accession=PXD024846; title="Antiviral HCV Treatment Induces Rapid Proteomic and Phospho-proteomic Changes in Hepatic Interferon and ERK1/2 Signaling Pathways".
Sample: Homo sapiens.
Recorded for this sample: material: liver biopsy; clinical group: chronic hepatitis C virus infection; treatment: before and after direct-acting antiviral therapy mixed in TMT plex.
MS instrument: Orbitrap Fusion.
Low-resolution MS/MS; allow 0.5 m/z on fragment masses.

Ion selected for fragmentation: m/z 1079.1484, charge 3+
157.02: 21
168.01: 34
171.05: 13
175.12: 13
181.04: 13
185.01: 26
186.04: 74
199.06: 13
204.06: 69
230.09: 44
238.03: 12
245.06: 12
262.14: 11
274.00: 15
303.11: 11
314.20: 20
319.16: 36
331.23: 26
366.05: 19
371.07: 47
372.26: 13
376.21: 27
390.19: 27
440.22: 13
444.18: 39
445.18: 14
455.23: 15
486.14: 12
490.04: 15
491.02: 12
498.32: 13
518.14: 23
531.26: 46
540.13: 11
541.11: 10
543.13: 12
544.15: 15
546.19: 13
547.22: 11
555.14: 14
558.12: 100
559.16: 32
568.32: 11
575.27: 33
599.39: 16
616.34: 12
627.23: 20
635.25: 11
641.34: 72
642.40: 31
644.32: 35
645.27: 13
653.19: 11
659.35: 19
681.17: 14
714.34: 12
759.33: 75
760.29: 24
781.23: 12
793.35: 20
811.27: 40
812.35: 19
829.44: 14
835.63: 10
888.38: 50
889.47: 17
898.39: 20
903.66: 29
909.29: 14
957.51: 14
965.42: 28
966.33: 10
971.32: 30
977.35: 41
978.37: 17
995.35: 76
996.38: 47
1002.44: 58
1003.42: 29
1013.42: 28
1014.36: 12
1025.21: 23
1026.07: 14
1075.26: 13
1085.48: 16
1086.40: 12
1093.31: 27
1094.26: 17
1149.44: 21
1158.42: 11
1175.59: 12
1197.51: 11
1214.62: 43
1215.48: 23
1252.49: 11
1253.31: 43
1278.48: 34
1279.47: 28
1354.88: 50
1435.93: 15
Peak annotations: 175.12 (y1) | 262.14 (y2) | 319.16 (y3) | 390.19 (y4) | 558.12 (y6) | 645.27 (y7) | 909.29 (y9) | 455.23 (y9(2+)) | 1093.31 (y11) | 331.23 (b1) | 444.18 (b2) | 531.26 (b3) | 644.32 (b4) | 759.33 (b5) | 888.38 (b6) | 1002.44 (b7) | 1149.44 (b8) | 1278.48 (b9) | 157.02 (y1-H2O) | 245.06 (y2-NH3) | 627.23 (y7-H2O) | 714.34 (y8-H3PO4) | 811.27 (y9-H3PO4) | 898.39 (y10-H3PO4) | 995.35 (y11-H3PO4) | 1158.42 (y12-H3PO4) | 303.11 (a1) | 616.34 (a4) | 445.18 (b2 iso1) | 559.16 (y6 iso1) | 760.29 (b5 iso1) | 889.47 (b6 iso1) | 1003.42 (b7 iso1) | 1094.26 (y11 iso1) | 1279.47 (b9 iso1)
Best candidate: [TMT6plex]-TISIDENM[Oxidation]EPSPTGDFYPSPS[Phospho]SPAAGSR, low; or [TMT6plex]-TISIDENM[Oxidation]EPSPTGDFYPSPSS[Phospho]PAAGSR, low; or [TMT6plex]-TISIDENM[Oxidation]EPSPTGDFYPS[Phospho]PSSPAAGSR, very low
Source protein: Nuclear factor 1 B-type (NFIB, O00712); Location: 274-301